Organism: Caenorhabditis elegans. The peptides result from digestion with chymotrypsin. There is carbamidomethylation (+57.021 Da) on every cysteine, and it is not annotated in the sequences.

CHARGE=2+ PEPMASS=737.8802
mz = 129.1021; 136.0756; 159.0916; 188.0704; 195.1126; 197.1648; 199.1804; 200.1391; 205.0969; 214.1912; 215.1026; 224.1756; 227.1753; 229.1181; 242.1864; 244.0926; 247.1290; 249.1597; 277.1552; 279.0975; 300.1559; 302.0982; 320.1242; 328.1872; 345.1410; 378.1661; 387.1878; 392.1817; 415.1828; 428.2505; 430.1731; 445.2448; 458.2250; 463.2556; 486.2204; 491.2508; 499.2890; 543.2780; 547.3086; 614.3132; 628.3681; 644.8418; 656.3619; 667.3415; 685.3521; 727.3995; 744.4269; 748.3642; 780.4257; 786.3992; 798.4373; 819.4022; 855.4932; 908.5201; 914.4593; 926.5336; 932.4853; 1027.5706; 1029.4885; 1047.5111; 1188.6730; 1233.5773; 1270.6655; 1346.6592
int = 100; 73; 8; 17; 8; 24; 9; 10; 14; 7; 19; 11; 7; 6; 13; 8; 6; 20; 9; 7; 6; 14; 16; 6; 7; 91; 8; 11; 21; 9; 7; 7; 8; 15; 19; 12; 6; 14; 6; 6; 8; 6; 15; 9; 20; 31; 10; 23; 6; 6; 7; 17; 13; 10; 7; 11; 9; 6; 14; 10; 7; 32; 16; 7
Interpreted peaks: 205.0969 = y1 +W, 320.1242 = y2 +D, 748.3642 = y6, 819.4022 = y7 +A, 932.4853 = y8 +I, 1047.5111 = y9 +D, 1233.5773 = y11 +GE, 1346.6592 = y12 +I, 242.1864 = b2 +KI, 428.2505 = b4 +GE, 543.2780 = b5 +D, 656.3619 = b6 +I, 727.3995 = b7 +A, 855.4932 = b8 +K, 926.5336 = b9 +A, 1027.5706 = b10 +T, 1270.6655 = b12 +QD, 430.1731 = y3-H2O, 224.1756 = b2-H2O, 908.5201 = b9-H2O, 214.1912 = a2, 628.3681 = a6, 300.1559 = int. IGE, 302.0982 = int. GED, 345.1410 = int. TQD, 415.1828 = int. IGED, 159.0916 = W immonium
Proposed peptide: KIGEDIAKATQDW
Posterior probability: 0.99
Competing matches: none found
Theoretical neutral mass: 1473.7464 Da
Backbone bonds with an ion: 11 of 12
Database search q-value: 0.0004
From protein: Large ribosomal subunit protein uL11 (rpl-12, P61866)
Taxon: Caenorhabditis elegans
Order taken from the database: G3-E4